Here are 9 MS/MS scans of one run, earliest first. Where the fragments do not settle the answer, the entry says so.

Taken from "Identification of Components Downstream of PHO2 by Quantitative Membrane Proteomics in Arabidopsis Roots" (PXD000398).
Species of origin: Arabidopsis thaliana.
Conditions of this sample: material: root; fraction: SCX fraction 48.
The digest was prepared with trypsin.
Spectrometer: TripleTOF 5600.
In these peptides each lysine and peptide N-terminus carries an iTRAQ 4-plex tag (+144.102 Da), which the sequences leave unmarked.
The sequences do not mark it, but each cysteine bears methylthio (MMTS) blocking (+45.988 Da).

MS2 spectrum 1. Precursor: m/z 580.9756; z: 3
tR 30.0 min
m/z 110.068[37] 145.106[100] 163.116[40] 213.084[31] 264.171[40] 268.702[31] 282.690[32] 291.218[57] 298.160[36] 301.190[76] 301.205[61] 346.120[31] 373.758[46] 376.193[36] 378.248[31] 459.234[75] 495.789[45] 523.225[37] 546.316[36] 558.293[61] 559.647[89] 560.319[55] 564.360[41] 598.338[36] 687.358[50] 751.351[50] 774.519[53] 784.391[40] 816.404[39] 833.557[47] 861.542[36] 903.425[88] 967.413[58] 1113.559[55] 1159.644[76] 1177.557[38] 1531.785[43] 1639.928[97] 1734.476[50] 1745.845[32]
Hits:
1) FKPLSEEVM[Oxidation]SNR: 99%
Precursor error: -4.0 ppm
Matched intensity: 29%
Bond coverage: 7 of 11
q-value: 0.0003
Labelled peaks: y3+ (376.193), y4+ (523.225), y6+ (751.351), y8+ (967.413), y10+ (1177.557), b2++ (282.690), b4+ (774.519), b5+ (861.542), b6++ (495.789), b7++ (560.319), y10-CH4SO+ (1113.559), parent-CH4SO+++ (559.647)

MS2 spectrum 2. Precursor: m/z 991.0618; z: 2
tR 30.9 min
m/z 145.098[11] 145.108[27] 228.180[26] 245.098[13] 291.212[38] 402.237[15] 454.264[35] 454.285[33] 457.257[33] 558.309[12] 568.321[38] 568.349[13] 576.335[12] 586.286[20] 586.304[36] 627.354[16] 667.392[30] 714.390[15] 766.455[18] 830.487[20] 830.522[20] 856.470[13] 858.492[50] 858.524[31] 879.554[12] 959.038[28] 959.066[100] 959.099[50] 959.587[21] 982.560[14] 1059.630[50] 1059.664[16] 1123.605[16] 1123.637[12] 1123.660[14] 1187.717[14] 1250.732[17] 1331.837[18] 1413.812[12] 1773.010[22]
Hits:
1) SGPAEKPM[Oxidation]IVVNYK: 99%
Precursor error: +0.6 ppm
Matched intensity: 50%
Bond coverage: 9 of 13
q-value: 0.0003
Labelled peaks: y1+ (291.212), y2+ (454.285), y3+ (568.321), y4+ (667.392), y5+ (766.455), y6+ (879.554), y8+ (1123.637), b4+ (457.257), b5+ (586.286), b6+ (858.492), b11+ (1413.812), y8-CH4SO+ (1059.630), y9-CH4SO+ (1331.837), b10-CH4SO+ (1250.732), parent-CH4SO++ (959.066), parent-NH3++ (982.560)

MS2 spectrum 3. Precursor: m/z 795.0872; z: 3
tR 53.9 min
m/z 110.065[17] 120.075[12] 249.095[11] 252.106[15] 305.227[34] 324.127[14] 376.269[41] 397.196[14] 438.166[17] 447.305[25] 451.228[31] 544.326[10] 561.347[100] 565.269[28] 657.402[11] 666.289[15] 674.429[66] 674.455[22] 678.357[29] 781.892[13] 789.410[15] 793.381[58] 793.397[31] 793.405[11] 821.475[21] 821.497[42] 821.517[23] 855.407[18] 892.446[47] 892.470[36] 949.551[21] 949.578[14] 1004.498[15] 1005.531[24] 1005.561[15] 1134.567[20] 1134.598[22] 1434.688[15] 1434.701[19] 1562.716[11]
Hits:
1) LRQTDAESLEM[Oxidation]QFLNKR: 60%
Labelled peaks: y4+ (674.455), y5+ (821.517), y6+ (949.578), b11+ (1434.701), b12++ (781.892), b13++ (855.407), y3-NH3+ (544.326), parent-NH3+++ (789.410)

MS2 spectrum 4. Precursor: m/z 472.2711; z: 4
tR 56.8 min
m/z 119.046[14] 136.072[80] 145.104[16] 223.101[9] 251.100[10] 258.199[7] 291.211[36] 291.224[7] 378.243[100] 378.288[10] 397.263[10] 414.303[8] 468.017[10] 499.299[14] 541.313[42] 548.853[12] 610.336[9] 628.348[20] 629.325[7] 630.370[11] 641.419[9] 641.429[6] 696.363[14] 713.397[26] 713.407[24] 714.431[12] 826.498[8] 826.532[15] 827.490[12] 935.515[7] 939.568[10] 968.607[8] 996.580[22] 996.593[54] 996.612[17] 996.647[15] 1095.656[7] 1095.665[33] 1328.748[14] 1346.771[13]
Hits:
1) LRPSDLLGVYSYSK: 99%
Precursor error: +0.0 ppm
Matched intensity: 51%
Bond coverage: 9 of 13
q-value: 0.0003
Labelled peaks: y1+ (291.211), y2+ (378.243), y3+ (541.313), y4+ (628.348), b5+ (713.407), b6+ (826.498), b7+ (939.568), b8+ (996.593), b9+ (1095.665), y4-H2O+ (610.336), b2-NH3+ (397.263), b11-NH3+ (1328.748), a8+ (968.607), parent-NH3++++ (468.017), internal-YS (251.100)

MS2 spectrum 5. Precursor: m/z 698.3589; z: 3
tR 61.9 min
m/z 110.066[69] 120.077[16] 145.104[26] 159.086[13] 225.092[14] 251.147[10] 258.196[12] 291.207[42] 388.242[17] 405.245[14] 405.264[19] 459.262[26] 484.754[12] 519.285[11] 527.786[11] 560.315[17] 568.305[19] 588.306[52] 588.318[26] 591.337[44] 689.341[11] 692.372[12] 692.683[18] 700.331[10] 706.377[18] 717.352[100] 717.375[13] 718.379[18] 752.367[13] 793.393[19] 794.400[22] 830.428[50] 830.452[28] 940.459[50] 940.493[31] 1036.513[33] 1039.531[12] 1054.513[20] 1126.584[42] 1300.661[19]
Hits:
1) LSNEELHSVFSDWNK: 99%
Precursor error: +3.8 ppm
Matched intensity: 59%
Bond coverage: 12 of 14
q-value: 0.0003
Labelled peaks: y2+ (405.264), y3+ (591.337), y4+ (706.377), y5+ (793.393), y6+ (940.459), y7+ (1039.531), y8+ (1126.584), b1+ (258.196), b3+ (459.262), b4+ (588.306), b5+ (717.352), b6+ (830.428), b8+ (1054.513), b10+ (1300.661), y4-NH3+ (689.341), b5-NH3+ (700.331), b8-H2O+ (1036.513), b9-H2O++ (568.305), a4+ (560.315), parent-NH3+++ (692.683)

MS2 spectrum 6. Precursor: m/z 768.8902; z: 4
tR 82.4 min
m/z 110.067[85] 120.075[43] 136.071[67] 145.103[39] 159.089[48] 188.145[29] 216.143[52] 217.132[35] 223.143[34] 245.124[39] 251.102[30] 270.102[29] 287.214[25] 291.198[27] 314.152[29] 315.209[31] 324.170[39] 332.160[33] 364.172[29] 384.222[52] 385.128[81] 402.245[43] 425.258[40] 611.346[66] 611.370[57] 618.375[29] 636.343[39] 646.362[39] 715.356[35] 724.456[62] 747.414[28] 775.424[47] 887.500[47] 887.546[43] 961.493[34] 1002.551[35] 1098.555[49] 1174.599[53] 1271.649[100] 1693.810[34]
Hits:
1) AVSPFEWHPFSITSAPGDDYLSVHIR: 99%
Precursor error: +1.8 ppm
Matched intensity: 50%
Bond coverage: 15 of 25
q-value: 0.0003
Labelled peaks: y3+ (425.258), y5+ (611.370), y6+ (724.456), y7+ (887.500), y8+ (1002.551), y10+ (1174.599), y11+ (1271.649), b1+ (216.143), b2+ (315.209), b3+ (402.245), b5+ (646.362), b6+ (775.424), b7+ (961.493), b8+ (1098.555), b11++ (715.356), a5+ (618.375), a6+ (747.414), internal-SPF-H2O (314.152), internal-SVH (324.170), internal-SPF (332.160)

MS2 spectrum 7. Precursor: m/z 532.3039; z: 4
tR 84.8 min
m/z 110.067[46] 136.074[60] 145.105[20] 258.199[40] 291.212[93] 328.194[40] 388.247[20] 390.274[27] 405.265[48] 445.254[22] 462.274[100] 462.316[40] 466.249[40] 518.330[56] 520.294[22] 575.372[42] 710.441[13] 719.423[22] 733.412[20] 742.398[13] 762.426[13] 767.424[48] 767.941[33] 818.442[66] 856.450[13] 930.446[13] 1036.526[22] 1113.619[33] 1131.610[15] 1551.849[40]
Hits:
1) IPYHYLLSLYGSLGNK: 99%
Precursor error: +2.3 ppm
Matched intensity: 62%
Bond coverage: 9 of 15
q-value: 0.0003
Labelled peaks: y1+ (291.212), y2+ (405.265), y3+ (462.274), y4+ (575.372), y6+ (719.423), b1+ (258.199), b4++ (328.194), b5+ (818.442), b8+ (1131.610), b12+ (1551.849), y3-NH3+ (445.254), b8-H2O+ (1113.619), b12-H2O++ (767.424), imm Y (136.074)

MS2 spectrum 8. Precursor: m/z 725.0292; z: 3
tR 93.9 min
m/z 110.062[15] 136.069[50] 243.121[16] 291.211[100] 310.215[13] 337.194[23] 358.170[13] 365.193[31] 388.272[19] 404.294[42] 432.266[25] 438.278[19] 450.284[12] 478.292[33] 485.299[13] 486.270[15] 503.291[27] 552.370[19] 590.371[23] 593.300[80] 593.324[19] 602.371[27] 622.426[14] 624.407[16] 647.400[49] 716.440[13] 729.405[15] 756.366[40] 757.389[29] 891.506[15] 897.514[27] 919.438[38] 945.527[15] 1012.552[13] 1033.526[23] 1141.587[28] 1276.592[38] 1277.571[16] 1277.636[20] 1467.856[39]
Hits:
1) GYLDYYLEDYSGWLK: 99%
Precursor error: -0.1 ppm
Matched intensity: 47%
Bond coverage: 10 of 14
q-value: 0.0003
Labelled peaks: y1+ (291.211), y2+ (404.294), y3+ (590.371), y4+ (647.400), y8+ (1141.587), b2+ (365.193), b4+ (593.300), b5+ (756.366), b6+ (919.438), b9+ (1276.592), a2+ (337.194), a3+ (450.284)

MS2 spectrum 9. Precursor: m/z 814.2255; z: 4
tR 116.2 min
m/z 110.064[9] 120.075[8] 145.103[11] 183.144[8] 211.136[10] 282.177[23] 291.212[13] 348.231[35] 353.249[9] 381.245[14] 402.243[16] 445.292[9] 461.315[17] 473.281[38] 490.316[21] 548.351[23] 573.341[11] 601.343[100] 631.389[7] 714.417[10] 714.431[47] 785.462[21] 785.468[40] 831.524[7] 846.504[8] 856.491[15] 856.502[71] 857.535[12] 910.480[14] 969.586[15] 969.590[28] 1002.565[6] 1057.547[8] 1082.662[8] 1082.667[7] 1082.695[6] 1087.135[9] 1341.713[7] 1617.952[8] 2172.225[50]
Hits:
1) ISGAQLAAILPLAVVHTLGNLFTNM[Oxidation]SLGK: 99%
Precursor error: +6.7 ppm
Matched intensity: 64%
Bond coverage: 15 of 28
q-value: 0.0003
Labelled peaks: y1+ (291.212), y2+ (348.231), y3+ (461.315), y4+ (548.351), y7+ (910.480), y8+ (1057.547), y11+ (1341.713), y19+ (2172.225), b3+ (402.243), b4+ (473.281), b5+ (601.343), b6+ (714.431), b7+ (785.462), b8+ (856.502), b9+ (969.586), b10+ (1082.667), y5-CH4SO+ (631.389), a4+ (445.292)